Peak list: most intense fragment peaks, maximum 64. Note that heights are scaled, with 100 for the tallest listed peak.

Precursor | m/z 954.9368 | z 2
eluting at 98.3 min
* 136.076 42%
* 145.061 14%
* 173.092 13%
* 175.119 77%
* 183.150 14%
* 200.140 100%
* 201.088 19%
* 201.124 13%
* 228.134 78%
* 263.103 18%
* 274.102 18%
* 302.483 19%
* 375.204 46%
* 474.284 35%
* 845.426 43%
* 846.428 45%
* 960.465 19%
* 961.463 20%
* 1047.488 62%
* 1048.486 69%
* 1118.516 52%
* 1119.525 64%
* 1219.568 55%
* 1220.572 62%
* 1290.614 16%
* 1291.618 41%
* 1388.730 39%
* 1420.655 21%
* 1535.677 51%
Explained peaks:
y1 +R 175.12
y3 +WL 474.28
y8 845.43
y9 +D 960.47
y10 +S 1047.49
y11 +A 1118.52
y12 +T 1219.57
y13 +A 1290.61
b2 +NL 228.13
b3 +F 375.20
a2 200.14
int(AT) 173.09
int(EA) 201.09
int(FD) 263.10
int(ASD) 274.10
y8 iso1 846.43
y9 iso1 961.46
y10 iso1 1048.49
y11 iso1 1119.53
y12 iso1 1220.57
Suggested sequence: NLFDEATASDGGAADWLR (99%)
Elemental formula: C82H121N23O30
Calculated mass: 1907.8650 Da
Precursor error: -3.1 ppm
Matched intensity: 78%
Cleavages seen: 10 of 17
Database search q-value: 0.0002
Observed mass: 1907.859 Da

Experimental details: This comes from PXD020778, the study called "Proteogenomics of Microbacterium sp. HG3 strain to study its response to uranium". The biological material was derived from Microbacterium sp. Digestion: trypsin. The mass spectrometer used for acquisition was Q Exactive HF.